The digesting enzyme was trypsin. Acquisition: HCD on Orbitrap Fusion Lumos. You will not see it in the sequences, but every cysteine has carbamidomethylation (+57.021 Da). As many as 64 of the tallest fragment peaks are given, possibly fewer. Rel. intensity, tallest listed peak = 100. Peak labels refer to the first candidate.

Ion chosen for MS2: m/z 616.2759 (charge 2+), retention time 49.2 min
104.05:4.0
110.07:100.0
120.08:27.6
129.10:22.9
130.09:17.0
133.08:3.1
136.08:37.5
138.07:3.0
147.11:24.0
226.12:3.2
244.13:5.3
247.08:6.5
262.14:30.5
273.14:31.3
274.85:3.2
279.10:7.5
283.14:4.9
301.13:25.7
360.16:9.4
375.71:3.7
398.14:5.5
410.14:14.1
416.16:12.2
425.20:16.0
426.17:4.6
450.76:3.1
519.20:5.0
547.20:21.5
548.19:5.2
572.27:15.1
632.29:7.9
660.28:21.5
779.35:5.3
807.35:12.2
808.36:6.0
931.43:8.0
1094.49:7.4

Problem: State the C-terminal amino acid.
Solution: That is lysine (K).

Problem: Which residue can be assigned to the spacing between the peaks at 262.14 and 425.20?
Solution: It works out to 163.06, which fits tyrosine (Y) (residue mass 163.06).

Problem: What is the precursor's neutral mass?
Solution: 1230.537 Da; that is (m/z − 1.00728) times 2.

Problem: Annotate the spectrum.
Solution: 104.05 Imm-M; 110.07 Imm-H; 120.08 Imm-F; 129.10 y1-H2O; 130.09 y1-NH3; 136.08 Imm-Y; 147.11 y1; 244.13 y2-H2O; 247.08 int DM; 262.14 y2; 273.14 a2; 279.10 int YD; 301.13 b2; 360.16 int DMI; 398.14 b3-H2O; 410.14 int YDM; 416.16 b3; 425.20 y3; 426.17 int FYD; 519.20 a4; 547.20 b4; 572.27 y4; 632.29 a5; 660.28 b5; 779.35 a6; 807.35 b6; 931.43 y7; 1094.49 y8

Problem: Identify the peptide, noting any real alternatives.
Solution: HYDMIFYDK - secure, 99%